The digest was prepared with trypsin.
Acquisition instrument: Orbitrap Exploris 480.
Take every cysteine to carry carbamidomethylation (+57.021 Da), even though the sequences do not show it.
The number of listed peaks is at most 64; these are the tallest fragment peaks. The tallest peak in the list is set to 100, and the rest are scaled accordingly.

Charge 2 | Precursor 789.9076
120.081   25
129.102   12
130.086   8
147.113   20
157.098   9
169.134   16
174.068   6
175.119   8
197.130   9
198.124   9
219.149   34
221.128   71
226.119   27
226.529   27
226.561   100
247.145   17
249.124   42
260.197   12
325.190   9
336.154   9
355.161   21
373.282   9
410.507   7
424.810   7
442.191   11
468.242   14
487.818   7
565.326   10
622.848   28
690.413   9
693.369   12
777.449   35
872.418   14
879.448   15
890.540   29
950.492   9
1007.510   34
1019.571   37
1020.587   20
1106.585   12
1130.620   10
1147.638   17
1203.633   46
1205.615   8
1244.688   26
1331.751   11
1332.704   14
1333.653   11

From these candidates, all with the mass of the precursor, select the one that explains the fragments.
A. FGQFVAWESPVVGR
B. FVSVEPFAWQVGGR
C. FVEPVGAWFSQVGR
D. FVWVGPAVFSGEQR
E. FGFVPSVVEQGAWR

C
Matched b and y ions stand at 1 for A, 2 for B, 8 for C, 2 for D and 1 for E.

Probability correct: 99%
Peaks accounted for: 175.119 [y1], 693.369 [y6], 879.448 [y7], 950.492 [y8], 1007.510 [y9], 1106.585 [y10], 1203.633 [y11], 247.145 [b2], 219.149 [a2], 325.190 [PVGA internal], 120.081 [immonium F]
Likely interfering peptide: TFSPQEISSMVLIK, charge 2, m/z 790.42; its peaks: 147.113 [y1], 249.124 [b2], 260.197 [y2], 336.154 [b3], 373.282 [y3], 890.540 [y8], 1147.638 [y10], 1244.688 [y11]